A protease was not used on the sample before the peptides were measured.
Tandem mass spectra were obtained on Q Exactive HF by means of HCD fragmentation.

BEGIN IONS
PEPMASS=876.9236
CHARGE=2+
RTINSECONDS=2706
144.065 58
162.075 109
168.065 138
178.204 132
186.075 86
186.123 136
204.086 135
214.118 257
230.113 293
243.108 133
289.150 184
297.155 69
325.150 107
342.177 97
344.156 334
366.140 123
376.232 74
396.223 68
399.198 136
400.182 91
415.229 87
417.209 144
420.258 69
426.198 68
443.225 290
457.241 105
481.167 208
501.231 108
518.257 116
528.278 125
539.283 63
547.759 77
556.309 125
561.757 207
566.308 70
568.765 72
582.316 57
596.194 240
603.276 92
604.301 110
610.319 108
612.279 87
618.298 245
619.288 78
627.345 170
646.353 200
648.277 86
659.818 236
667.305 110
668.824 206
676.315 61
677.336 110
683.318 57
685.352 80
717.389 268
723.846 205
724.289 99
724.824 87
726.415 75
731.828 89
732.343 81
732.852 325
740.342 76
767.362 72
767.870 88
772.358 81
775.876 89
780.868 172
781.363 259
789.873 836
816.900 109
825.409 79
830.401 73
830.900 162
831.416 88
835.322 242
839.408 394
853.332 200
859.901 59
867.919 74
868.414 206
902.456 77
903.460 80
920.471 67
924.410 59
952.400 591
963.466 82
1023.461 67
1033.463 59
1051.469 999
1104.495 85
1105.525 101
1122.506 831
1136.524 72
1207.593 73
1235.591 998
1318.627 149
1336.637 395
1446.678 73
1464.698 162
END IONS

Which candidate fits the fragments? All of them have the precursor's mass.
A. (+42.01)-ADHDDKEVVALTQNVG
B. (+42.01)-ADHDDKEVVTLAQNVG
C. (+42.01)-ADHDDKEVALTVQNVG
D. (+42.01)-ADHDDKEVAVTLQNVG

The answer is (+42.01)-ADHDDKEVVALTQNVG, option A. The b and y ions that match come to 20 for A, 15 for B, 17 for C and 17 for D.

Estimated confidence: high, 99%
Peak labels: internal NV-CO (186.12), internal NV (214.12), internal TQ (230.11), internal QN (243.11), y3 (289.15), internal QNV (342.18), internal TQN (344.16), b3 (366.14), y4-H2O (399.20), y4-NH3 (400.18), y4 (417.21), internal TQNV (443.23), internal LTQN (457.24), b4 (481.17), y5-NH3 (501.23), y5 (518.26), b10^2 (561.76), b5 (596.19), b11^2 (618.30), b12-H2O^2 (659.82), b12^2 (668.82), y7-NH3 (685.35), b13-H2O^2 (723.85), b6 (724.29), b13^2 (732.85), b14-H2O^2 (780.87), b14-NH3^2 (781.36), b14^2 (789.87), b15-H2O^2 (830.40), b15-NH3^2 (830.90), b7-H2O (835.32), b15^2 (839.41), b7 (853.33), p-H2O^2 (867.92), p-NH3^2 (868.41), a8 (924.41), b8 (952.40), b9-H2O (1033.46), b9 (1051.47), b10-H2O (1104.50), b10 (1122.51), a11 (1207.59), b11 (1235.59), b12-H2O (1318.63), b12 (1336.64), b13-H2O (1446.68), b13 (1464.70)